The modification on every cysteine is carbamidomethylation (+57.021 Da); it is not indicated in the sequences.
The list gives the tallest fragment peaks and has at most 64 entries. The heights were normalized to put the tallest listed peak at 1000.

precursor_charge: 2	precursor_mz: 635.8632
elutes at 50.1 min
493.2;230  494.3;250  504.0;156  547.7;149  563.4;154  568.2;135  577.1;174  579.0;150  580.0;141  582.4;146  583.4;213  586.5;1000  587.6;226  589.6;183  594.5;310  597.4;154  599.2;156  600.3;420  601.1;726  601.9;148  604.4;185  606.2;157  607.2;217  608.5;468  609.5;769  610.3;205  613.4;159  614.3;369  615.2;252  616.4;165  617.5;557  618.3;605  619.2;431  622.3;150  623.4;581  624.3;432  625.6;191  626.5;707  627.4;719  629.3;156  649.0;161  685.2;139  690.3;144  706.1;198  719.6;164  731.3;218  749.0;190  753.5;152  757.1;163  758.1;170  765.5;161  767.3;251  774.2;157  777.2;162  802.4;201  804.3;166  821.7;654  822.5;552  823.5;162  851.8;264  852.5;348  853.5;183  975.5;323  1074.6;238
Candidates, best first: {"VPVGCLLIQSGK": "98%"}
PTMs: only the fixed ones | Chemical formula: C56H99N15O16S | Calculated mass: 1269.7115 Da | Matched intensity: 15% | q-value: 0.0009 | Residues whose order the peaks leave open: G4-L6, Q9-K12
Fragment ions: 586.5 = y11 2+ | 626.5 = b6 | 852.5 = b8 | 853.5 = b8 isotope | 975.5 = y9 | 1074.6 = y10

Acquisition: Protease for the digest: trypsin. MS2 fragmentation method: CID. Fragments were measured at unit resolution, so match them within 0.5 m/z.